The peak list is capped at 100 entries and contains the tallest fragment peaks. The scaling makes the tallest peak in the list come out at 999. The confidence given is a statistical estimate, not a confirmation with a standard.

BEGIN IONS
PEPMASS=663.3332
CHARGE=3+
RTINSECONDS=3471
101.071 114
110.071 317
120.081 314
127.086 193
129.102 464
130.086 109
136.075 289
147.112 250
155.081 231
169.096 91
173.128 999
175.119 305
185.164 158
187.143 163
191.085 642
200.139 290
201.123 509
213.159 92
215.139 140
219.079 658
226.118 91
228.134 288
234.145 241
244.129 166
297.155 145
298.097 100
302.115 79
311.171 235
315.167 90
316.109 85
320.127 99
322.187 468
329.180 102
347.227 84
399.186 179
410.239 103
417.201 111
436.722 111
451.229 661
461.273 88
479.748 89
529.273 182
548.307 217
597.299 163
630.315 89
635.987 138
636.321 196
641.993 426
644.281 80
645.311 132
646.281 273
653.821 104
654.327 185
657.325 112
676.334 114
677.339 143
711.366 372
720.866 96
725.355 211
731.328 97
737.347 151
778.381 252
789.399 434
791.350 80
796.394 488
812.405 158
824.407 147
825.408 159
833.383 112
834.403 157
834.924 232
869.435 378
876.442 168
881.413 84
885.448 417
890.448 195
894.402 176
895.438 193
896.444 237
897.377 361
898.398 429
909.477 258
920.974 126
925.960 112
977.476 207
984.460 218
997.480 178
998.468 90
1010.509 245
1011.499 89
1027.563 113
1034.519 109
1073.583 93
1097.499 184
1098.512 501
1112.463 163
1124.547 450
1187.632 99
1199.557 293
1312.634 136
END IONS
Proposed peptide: M[+15.9949]ATIDKLTNDGTYSNLSK (probable)
Mods: oxidation on M1 | Theoretical neutral mass: 1986.9568 Da | Intensity explained: 37% | Cleavages seen: 17 of 17 | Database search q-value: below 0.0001 | Measured neutral mass: 1986.978 Da
Fragment matches: y1+ = 147.112, y2+ = 234.145, y3+ = 347.227, y4+ = 461.273, y5+ = 548.307, y6+ = 711.366, y7+ = 812.405, y8+ = 869.435, y9+ = 984.460, y10+ = 1098.512, y11+ = 1199.557, y12+ = 1312.634, y13++ = 720.866, y14++ = 778.381, y15++ = 834.924, y16++ = 885.448, y17++ = 920.974, b2+ = 219.079, b3+ = 320.127, b6+ = 676.334, y1-H2O+ = 129.102, y1-NH3+ = 130.086, y16-H2O++ = 876.442, b2-CH4SO+ = 155.081, b3-H2O+ = 302.115, a2+ = 191.085, prec-CH4SO+++ = 641.993, prec-H2O+++ = 657.325, int(SNL-H2O) = 297.155, int(LTN-H2O) = 311.171, int(SNL) = 315.167, int(LTN) = 329.180, immonium Y = 136.075
Likely interfering peptide: SDLTLAQTTYGR [z=2] - y1+ = 175.119, b4+ = 417.201, y5+ = 597.299, y6+ = 725.355, y7+ = 796.394, y8+ = 909.477

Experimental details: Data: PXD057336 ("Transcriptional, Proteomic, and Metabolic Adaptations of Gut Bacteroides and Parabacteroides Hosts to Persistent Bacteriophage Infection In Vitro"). Digest: trypsin. How were the spectra acquired? On Orbitrap Exploris 480, using HCD.